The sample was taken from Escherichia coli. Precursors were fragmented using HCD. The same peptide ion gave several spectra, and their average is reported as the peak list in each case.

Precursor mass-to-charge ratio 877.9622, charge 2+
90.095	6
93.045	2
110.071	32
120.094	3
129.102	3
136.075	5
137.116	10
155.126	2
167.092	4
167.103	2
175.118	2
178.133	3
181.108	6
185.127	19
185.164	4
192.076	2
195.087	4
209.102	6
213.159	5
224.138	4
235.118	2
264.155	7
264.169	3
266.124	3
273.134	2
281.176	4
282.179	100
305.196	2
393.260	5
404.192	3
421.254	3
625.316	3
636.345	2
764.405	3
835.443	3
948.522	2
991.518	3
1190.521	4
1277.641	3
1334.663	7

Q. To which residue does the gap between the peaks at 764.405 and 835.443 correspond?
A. Here the gap is 71.038, a match for alanine (A) with its residue mass of 71.037.

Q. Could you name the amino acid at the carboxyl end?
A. Arginine [R].

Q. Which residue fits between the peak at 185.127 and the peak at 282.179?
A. The residue matching the gap of 97.052 is proline (P), residue mass 97.053.

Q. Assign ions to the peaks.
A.
185.127  y_1
282.179  y_2
991.518  y_9
1277.641  y_12
1334.663  y_13
213.159  b_2
421.254  b_4
636.345  b_7
764.405  b_8
835.443  b_9
948.522  b_10
264.169  y_2-H2O
185.164  a_2
393.260  a_4
167.092  HG-CO internal
181.108  AH-CO internal
195.087  HG internal
209.102  AH internal
266.124  AHG internal
110.071  imm. H

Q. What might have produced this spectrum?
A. IVAHGSAQALQANPDPR[+10.0083], probability 99%

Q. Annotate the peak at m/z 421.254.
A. Ion b_4 is the peak at m/z 421.254: the first 4 residues (IVAH), charge 1+.